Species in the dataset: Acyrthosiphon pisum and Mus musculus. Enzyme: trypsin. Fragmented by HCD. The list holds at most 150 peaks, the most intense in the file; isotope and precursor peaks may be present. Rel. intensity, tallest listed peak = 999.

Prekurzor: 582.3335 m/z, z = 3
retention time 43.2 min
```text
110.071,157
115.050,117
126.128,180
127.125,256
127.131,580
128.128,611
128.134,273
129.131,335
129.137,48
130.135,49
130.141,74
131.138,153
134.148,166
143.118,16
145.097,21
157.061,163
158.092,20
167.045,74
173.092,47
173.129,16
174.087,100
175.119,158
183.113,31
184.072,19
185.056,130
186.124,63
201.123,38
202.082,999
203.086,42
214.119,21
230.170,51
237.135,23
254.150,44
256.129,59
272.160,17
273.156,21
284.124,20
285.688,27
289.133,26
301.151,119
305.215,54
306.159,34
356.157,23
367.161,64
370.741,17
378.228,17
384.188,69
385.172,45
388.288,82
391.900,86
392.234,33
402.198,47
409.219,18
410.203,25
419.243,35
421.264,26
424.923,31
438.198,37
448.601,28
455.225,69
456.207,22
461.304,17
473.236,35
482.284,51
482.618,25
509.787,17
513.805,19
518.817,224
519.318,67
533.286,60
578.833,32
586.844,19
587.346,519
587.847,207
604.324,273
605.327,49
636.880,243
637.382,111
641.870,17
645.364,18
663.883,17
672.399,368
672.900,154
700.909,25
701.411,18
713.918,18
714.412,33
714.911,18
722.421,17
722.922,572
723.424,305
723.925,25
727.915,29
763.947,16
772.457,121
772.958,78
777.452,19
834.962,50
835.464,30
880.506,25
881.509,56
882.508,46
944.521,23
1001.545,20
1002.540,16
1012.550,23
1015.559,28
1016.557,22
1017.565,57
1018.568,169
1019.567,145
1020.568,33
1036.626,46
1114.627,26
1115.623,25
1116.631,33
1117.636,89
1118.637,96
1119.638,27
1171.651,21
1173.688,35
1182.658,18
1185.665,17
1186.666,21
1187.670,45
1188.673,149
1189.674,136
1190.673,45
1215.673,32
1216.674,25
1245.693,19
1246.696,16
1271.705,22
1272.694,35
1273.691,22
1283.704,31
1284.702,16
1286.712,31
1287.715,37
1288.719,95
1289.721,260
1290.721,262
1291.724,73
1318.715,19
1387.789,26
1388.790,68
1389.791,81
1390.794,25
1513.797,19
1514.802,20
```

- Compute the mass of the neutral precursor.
  1743.979 Da [(m/z − 1.00728) × 3].

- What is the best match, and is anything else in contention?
  SNVTAVHK[TMTpro]ANIMR
Confidence in the match: near certain, 99%

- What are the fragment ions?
  175.12 -> y1+ | 306.16 -> y2+ | 419.24 -> y3+ | 533.29 -> y4+ | 604.32 -> y5+ | 1036.63 -> y6+ | 518.82 -> y6++ | 1173.69 -> y7+ | 587.35 -> y7++ | 636.88 -> y8++ | 672.40 -> y9++ | 722.92 -> y10++ | 482.28 -> y10+++ | 772.46 -> y11++ | 202.08 -> b2+ | 301.15 -> b3+ | 402.20 -> b4+ | 473.24 -> b5+ | 663.88 -> b10++ | 158.09 -> y1-NH3+ | 289.13 -> y2-NH3+ | 578.83 -> y7-NH3++ | 713.92 -> y10-H2O++ | 714.41 -> y10-NH3++ | 763.95 -> y11-NH3++ | 184.07 -> b2-H2O+ | 185.06 -> b2-NH3+ | 284.12 -> b3-NH3+ | 384.19 -> b4-H2O+ | 385.17 -> b4-NH3+ | 455.23 -> b5-H2O+ | 456.21 -> b5-NH3+ | 174.09 -> a2+ | 273.16 -> a3+ | 145.10 -> TA-CO internal | 173.09 -> TA internal | 173.13 -> VT-CO internal | 183.11 -> VT-H2O internal | 186.12 -> NV-CO internal | 201.12 -> VT internal | 214.12 -> NV internal | 237.14 -> VH internal | 254.15 -> VTA-H2O internal | 272.16 -> VTA internal | 409.22 -> TAVH internal | 110.07 -> imm H | 305.22 -> cleaved tag | 126.13 -> tag reporter | 127.13 -> tag reporter | 127.13 -> tag reporter | 128.13 -> tag reporter | 128.13 -> tag reporter | 129.13 -> tag reporter | 129.14 -> tag reporter | 130.14 -> tag reporter | 130.14 -> tag reporter | 131.14 -> tag reporter | 134.15 -> tag reporter | 203.09 -> b2+ 13C | 482.62 -> y10+++ 13C | 519.32 -> y6++ 13C | 587.85 -> y7++ 13C | 605.33 -> y5+ 13C | 637.38 -> y8++ 13C | 672.90 -> y9++ 13C | 714.91 -> y10-NH3++ 13C | 723.42 -> y10++ 13C | 723.93 -> y10++ 13C2 | 772.96 -> y11++ 13C